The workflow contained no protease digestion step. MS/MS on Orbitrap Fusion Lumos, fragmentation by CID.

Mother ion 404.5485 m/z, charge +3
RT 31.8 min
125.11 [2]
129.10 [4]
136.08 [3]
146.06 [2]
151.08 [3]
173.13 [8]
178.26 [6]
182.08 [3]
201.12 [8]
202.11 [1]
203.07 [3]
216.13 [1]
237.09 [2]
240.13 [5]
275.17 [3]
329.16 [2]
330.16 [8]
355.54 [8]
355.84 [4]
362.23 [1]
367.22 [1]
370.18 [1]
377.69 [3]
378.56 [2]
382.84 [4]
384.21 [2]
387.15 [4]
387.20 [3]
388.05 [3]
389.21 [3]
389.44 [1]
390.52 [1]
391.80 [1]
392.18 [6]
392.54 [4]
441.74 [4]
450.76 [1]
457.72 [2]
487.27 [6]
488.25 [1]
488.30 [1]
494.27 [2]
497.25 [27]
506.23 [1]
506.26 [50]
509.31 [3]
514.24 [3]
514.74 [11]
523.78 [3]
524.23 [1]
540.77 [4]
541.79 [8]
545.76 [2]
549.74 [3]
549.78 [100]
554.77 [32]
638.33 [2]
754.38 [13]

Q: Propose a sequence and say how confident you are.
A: LSEKPPYSKY
Confidence: 0.99

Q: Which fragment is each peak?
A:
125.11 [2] unassigned
129.10 [4] unassigned
136.08 [3] immonium Y
146.06 [2] unassigned
151.08 [3] unassigned
173.13 [8] a2
178.26 [6] unassigned
182.08 [3] y1
201.12 [8] b2
202.11 [1] unassigned
203.07 [3] unassigned
216.13 [1] int. SK
237.09 [2] unassigned
240.13 [5] unassigned
275.17 [3] unassigned
329.16 [2] unassigned
330.16 [8] b3
355.54 [8] unassigned
355.84 [4] unassigned
362.23 [1] unassigned
367.22 [1] unassigned
370.18 [1] unassigned
377.69 [3] y6 2+
378.56 [2] unassigned
382.84 [4] unassigned
384.21 [2] unassigned
387.15 [4] unassigned
387.20 [3] unassigned
388.05 [3] unassigned
389.21 [3] unassigned
389.44 [1] unassigned
390.52 [1] unassigned
391.80 [1] unassigned
392.18 [6] unassigned
392.54 [4] unassigned
441.74 [4] y7 2+
450.76 [1] unassigned
457.72 [2] unassigned
487.27 [6] unassigned
488.25 [1] unassigned
488.30 [1] unassigned
494.27 [2] unassigned
497.25 [27] y8-H2O 2+
506.23 [1] unassigned
506.26 [50] y8 2+
509.31 [3] unassigned
514.24 [3] unassigned
514.74 [11] unassigned
523.78 [3] unassigned
524.23 [1] unassigned
540.77 [4] y9-H2O 2+
541.79 [8] unassigned
545.76 [2] unassigned
549.74 [3] unassigned
549.78 [100] y9 2+
554.77 [32] unassigned
638.33 [2] unassigned
754.38 [13] y6

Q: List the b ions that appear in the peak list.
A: b2 and b3.

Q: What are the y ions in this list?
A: y1, y6, y7, y8 and y9.